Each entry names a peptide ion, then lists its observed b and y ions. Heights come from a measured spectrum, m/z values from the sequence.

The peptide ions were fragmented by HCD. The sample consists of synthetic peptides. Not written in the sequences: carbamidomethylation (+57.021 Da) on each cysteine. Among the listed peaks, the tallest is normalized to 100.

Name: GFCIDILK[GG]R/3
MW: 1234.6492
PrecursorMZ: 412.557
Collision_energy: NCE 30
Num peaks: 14
175.119 22 y1
205.097 12 b2
265.674 3 y3^2
322.216 3 y4^2
365.128 19 b3
379.730 1 y5^2
417.257 46 y2
478.212 2 b4
516.287 2 y7^2
530.341 56 y3
593.239 4 b5
643.425 31 y4
758.452 100 y5
871.536 7 y6

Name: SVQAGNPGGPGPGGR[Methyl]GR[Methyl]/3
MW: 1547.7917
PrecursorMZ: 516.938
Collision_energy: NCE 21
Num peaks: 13
187.108 22 b2
315.166 19 b3
386.203 10 b4
391.225 1 y8^2
419.736 3 y9^2
443.225 3 b5
448.246 3 y10^2
496.773 59 y11^2
553.794 12 y12^2
557.268 5 b6
582.305 59 y13^2
617.824 81 y14^2
681.853 100 y15^2

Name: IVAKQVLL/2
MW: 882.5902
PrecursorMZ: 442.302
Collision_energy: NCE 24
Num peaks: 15
132.102 30 y1
213.160 42 b2
245.186 15 y2
284.197 2 b3
320.213 10 b6^2
376.755 13 b7^2
385.760 3 y7^2
412.292 2 b4
472.313 2 y4
540.350 25 b5
600.408 5 y5
639.419 75 b6
671.445 100 y6
752.503 45 b7
770.513 21 y7